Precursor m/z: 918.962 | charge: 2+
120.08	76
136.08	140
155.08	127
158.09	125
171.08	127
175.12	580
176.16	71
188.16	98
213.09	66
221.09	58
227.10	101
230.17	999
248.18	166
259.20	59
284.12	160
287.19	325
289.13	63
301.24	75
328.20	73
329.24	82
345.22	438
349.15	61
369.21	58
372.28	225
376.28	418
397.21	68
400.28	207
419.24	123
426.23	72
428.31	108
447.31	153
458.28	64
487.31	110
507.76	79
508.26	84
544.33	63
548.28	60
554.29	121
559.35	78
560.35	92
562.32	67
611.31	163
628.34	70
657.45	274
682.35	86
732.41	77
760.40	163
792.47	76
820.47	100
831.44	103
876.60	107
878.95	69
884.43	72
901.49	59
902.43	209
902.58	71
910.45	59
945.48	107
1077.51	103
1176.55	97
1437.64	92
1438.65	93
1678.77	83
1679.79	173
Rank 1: [+229.1629]-GLSGSEANC[+57.0215]AIELMR (0.99)
PTMs: a TMT 6/10/11-plex tag on the N-terminus and carbamidomethylation on C9; Chemical formula: C72[13C]4H130N21[15N]O26S2; Monoisotopic mass: 1835.9073 Da; Explained intensity: 43%; Bond coverage: 12 of 14; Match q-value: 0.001; Protein match: Hemocyanin type 1 (A0A7R6RYX0); Protein positions: 1915-1929
What each peak is:
mz,ion
158.09,y(1)-NH3
175.12,y(1)
230.17,intact tag
259.20,a(1)
287.19,b(1)
289.13,y(2)-NH3
372.28,a(2)
400.28,b(2)
419.24,y(3)
487.31,b(3)
544.33,b(4)
548.28,y(4)
732.41,y(6)
760.40,b(6)
831.44,b(7)
910.45,p-NH3 2+
945.48,b(8)
1077.51,y(9)
1176.55,b(10)
1437.64,y(13)
1438.65,y(13) M+1

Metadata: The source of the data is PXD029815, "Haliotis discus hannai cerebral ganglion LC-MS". This one is from Haliotis discus hannai. Sample details: run type: fraction series; material: cerebral ganglion; time of day: 00:00 (group D) and 12:00 (group L) mixed in TMT set. Cleaved with trypsin. The fragmentation method was HCD, and the measurements were made on LTQ FT.